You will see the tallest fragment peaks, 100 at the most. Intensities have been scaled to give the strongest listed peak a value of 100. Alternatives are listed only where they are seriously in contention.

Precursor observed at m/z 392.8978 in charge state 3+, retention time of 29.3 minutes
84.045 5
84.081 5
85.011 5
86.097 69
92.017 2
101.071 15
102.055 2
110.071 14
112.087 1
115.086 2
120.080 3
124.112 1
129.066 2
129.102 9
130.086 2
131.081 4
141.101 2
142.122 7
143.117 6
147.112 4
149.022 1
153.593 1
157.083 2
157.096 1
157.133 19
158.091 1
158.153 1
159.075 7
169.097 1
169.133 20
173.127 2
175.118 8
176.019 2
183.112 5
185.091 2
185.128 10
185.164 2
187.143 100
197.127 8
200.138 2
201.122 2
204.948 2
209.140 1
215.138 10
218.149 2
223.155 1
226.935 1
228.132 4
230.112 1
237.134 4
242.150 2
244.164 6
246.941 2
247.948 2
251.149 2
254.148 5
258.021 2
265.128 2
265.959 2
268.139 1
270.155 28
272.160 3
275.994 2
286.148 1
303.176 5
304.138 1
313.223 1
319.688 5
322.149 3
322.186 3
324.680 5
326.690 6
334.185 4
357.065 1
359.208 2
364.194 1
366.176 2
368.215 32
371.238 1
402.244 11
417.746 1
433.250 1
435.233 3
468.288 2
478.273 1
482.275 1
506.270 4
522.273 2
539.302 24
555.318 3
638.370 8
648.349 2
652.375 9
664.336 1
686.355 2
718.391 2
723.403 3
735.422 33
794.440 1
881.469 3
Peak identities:
84.045,imm(Q-NH3)
86.097,imm(L/I)
101.071,imm(Q)
110.071,imm(H)
112.087,imm(R-NH3)
129.066,int. AG
129.102,int. GV-CO
157.096,int. GV
157.133,int. IA-CO
158.091,y1-NH3
175.118,y1
185.128,int. IA
187.143,a2
197.127,b2-H2O
200.138,int. VQ-CO
209.140,int. VH-CO
215.138,b2
228.132,int. VQ
237.134,int. VH
242.150,int. IAG
254.148,int. GVP
270.155,y4(2+)
286.148,y2-NH3
303.176,y2
319.688,y5(2+)
334.185,int. PVH
368.215,y6(2+)
402.244,y3
417.746,y7(2+)
522.273,y4-NH3
539.302,y4
638.370,y5
718.391,y6-NH3
735.422,y6
Best match: TIAGVPVHVQR (99%)
Modifications: none
Precursor mass error: -5.0 ppm
Matched intensity: 71%
Source protein: Alanine--tRNA ligase (alaS, A0A0K2GD80)
Protein positions: 766-776
Organism: Nitrospira moscoviensis
Precursor neutral mass: 1175.672 Da

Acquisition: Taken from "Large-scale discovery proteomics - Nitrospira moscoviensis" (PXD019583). The biological material was derived from Nitrospira moscoviensis. The sample: run type: fraction series; strain: M-1; genome: NZ_CP011801.1; material: cells; medium: NOB mineral salts medium with nitrite; setting: membrane bioreactor, steady state; extract: soluble protein fraction, high pH reversed-phase fractionated; fraction: high pH fraction 4. enzyme=trypsin. Note that the instrument was Q Exactive.